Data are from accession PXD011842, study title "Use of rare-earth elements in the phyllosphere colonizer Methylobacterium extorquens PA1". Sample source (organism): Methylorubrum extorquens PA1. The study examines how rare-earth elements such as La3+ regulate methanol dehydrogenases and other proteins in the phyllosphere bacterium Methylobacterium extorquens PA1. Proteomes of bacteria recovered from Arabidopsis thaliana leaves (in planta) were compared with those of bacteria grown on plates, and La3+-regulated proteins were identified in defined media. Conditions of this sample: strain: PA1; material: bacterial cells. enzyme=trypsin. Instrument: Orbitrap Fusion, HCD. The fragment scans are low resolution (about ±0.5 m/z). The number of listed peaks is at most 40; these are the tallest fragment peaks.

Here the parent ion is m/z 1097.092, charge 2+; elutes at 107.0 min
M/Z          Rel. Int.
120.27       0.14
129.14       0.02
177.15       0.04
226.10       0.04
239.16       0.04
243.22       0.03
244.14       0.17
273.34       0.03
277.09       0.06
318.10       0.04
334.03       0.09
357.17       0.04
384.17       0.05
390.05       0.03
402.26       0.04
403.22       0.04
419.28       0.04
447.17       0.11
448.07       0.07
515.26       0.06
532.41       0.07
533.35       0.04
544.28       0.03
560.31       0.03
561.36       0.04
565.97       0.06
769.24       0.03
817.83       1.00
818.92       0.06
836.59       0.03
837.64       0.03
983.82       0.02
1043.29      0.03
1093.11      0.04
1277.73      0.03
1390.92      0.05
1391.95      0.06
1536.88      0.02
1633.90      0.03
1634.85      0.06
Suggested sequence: LGFELPPAGQYAIGQFFLPK
Chance of being right: 90%
Mods: none
Elemental formula: C108H157N23O26
Theoretical neutral mass: 2192.1670 Da
Bond coverage: 7 of 19
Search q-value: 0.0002
Observed mass: 2192.169 Da
Ion assignments:
120.27,imm F
129.14,y1-H2O
226.10,y2-H2O
244.14,y2
318.10,b3
357.17,y3
419.28,a4
447.17,b4
532.41,a5
560.31,b5
817.83,y15²⁺
836.59,y7
1536.88,y14
1633.90,y15